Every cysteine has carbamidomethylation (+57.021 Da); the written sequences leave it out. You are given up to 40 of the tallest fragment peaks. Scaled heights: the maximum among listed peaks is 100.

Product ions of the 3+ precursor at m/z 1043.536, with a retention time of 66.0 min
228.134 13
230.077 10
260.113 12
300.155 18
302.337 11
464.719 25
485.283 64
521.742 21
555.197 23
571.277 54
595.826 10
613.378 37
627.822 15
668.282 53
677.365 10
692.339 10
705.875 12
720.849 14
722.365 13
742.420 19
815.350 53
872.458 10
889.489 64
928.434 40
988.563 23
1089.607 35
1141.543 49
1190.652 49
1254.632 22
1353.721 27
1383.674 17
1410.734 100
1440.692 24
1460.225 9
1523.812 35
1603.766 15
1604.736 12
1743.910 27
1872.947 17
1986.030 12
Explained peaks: {"b10 2+": 571.277, "b6": 668.282, "b7": 815.350, "b10": 1141.543, "b8": 928.434, "b8 2+": 464.719, "b13": 1440.692, "b5": 555.197, "b11": 1254.632, "b9 2+": 521.742, "internal ADI": 300.155, "b12": 1383.674, "b11 2+": 627.822, "b14": 1603.766, "b13 2+": 720.849, "b12 2+": 692.339}
Candidate: HACADIFINVLEGYLGYTTVFEKPAATK
Conf.: 0.90
Modifications: only the fixed ones | Calculated mass: 3127.5689 Da | Bonds covered: 10 of 27 | Protein's organism: Giardia duodenalis | Measured neutral mass: 3127.586 Da

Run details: Species of origin: Giardia duodenalis assemblage B. Conditions of this sample: strain: WBC6; material: trophozoites; genotype: wild type (untransfected); medium: modified TYI-S-33. Peptides were produced with trypsin as the protease. Recorded with HCD fragmentation (instrument: Q Exactive HF).